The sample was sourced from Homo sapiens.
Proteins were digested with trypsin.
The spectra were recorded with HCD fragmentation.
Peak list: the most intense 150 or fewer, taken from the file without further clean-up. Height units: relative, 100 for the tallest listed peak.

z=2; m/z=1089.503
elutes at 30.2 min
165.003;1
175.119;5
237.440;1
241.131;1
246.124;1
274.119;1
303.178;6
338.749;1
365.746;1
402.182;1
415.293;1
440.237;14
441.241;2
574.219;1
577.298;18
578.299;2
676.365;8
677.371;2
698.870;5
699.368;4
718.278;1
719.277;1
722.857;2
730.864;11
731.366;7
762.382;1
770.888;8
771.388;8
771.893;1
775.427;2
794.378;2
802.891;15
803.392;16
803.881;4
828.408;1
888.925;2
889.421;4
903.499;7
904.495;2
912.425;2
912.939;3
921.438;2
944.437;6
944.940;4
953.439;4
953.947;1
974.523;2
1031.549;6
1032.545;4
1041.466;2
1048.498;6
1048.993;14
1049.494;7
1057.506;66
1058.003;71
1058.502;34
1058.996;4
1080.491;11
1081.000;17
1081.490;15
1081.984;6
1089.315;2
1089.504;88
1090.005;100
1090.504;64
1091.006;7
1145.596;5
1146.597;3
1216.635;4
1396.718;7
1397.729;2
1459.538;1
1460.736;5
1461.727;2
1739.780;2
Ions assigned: 175.119: y1 +R, 303.178: y2 +Q, 440.237: y3 +H, 577.298: y4 +H, 676.365: y5 +V, 775.427: y6 +V, 903.499: y8 +GA, 974.523: y9 +A, 1031.549: y10 +G, 1145.596: y11 +N, 1216.635: y12 +A, 1460.736: y14 +PM[+15.9949], 730.864: y14++, 802.891: y16++ +GS, 888.925: y18++ +GD, 274.119: b2 +SW, 402.182: b3 +Q, 574.219: b5 +GD, 718.278: b7 +GS, 1396.718: y14-CH4SO, 698.870: y14-CH4SO++, 770.888: y16-CH4SO++, 794.378: y16-NH3++, 944.437: y19-NH3++, 246.124: a2, 1057.506: precursor-CH4SO++, 1080.491: precursor-H2O++, 1081.000: precursor-NH3++, 1089.504: precursor++, 441.241: y3 13C, 578.299: y4 13C, 677.371: y5 13C, 699.368: y14-CH4SO++ 13C, 719.277: b7 13C, 731.366: y14++ 13C, 771.388: y16-CH4SO++ 13C, 771.893: y16-CH4SO++ 13C2, 803.392: y16++ 13C, 889.421: y18++ 13C, 904.495: y8 13C, 944.940: y19-NH3++ 13C, 1032.545: y10 13C, 1058.003: precursor-CH4SO++ 13C, 1058.502: precursor-CH4SO++ 13C2, 1058.996: precursor-CH4SO++ 13C3, 1090.005: precursor++ 13C, 1090.504: precursor++ 13C2, 1091.006: precursor++ 13C3, 1146.597: y11 13C, 1397.729: y14-CH4SO 13C
Suggested sequence: SWQGDGSPM[+15.9949]ANGAGAVVHHQR (near certain, 99%)
Modifications: oxidation on M9
Calculated mass: 2176.9821 Da
Intensity explained: 89%
Organism: Homo sapiens
Measured neutral mass: 2176.991 Da